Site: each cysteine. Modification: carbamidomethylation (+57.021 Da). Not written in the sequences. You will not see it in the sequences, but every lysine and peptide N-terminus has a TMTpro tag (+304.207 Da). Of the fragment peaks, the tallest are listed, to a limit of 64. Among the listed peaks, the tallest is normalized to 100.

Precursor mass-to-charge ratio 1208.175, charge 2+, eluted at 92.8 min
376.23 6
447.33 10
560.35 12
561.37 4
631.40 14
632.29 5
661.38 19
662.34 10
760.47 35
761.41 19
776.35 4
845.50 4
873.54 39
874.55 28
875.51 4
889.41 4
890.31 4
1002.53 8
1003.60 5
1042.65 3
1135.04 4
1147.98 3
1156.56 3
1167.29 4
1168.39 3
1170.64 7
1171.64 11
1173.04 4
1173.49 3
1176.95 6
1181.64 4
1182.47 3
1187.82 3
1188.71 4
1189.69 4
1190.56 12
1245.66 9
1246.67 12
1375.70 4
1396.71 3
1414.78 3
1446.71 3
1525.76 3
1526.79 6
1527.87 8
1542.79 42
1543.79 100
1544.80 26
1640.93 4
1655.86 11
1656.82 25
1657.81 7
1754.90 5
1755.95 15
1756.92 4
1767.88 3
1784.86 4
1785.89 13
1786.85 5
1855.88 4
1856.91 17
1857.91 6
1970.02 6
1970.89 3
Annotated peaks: b1 at 376.23; b2 at 447.33; b3 at 560.35; b3 isotope at 561.37; b4 at 631.40; b4 isotope at 632.29; y7 at 661.38; y7 isotope at 662.34; b5 at 760.47; b5 isotope at 761.41; y8 at 776.35; a6 at 845.50; b6 at 873.54; b6 isotope at 874.55; y9 at 889.41; y10 at 1002.53; y10 isotope at 1003.60; y12-NH3 at 1171.64; y12 at 1188.71; y13 at 1245.66; b12-NH3 at 1396.71; y16-NH3 at 1525.76; b13 at 1526.79; y16 at 1542.79; y17 at 1655.86; b15 at 1754.90; y18-NH3 at 1767.88; y18 at 1784.86; y19 at 1855.88; b18 at 1970.02; b18 isotope at 1970.89
Putative peptide: AALAELPAEGSVILDAGSTVAR
Probability: 0.99
Mods: only the fixed ones
Matched intensity: 51%

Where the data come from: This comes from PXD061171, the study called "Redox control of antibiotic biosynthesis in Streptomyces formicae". The material is from Streptomyces formicae. Sample conditions: material: whole-cell biomass; medium: SFM agar; time: 5 days growth. Digest: trypsin. Instrument: Orbitrap Eclipse, CID. Fragment tolerance: 0.5 m/z.